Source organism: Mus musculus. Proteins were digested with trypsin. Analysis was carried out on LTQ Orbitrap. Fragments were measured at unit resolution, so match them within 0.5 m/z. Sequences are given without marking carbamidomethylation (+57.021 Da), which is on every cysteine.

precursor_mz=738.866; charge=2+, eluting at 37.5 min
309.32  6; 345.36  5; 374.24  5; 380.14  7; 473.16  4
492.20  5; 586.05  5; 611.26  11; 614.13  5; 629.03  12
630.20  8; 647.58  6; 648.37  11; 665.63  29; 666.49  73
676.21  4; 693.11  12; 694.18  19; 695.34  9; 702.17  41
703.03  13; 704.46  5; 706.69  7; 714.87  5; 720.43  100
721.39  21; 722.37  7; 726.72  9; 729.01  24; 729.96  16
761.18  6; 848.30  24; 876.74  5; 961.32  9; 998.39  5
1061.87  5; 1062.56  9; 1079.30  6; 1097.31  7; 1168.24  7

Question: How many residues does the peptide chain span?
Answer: A total of 16 residues.

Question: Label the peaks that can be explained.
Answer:
y4 380.14
y6 614.13
y7 761.18
y8 848.30
y9 961.32
y10 1062.56
b8 629.03
b12 1097.31
b13 1168.24
y14-H2O++ 665.63
y15-H2O++ 694.18
b8-H2O 611.26
b12-H2O 1079.30

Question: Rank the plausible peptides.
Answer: AGAGSATLSM[Oxidation]AYAGAR[Label:13C(6)]
Chance of being right: 0.99
Lower-ranked matches: none close

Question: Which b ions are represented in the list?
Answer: b8, b12 and b13.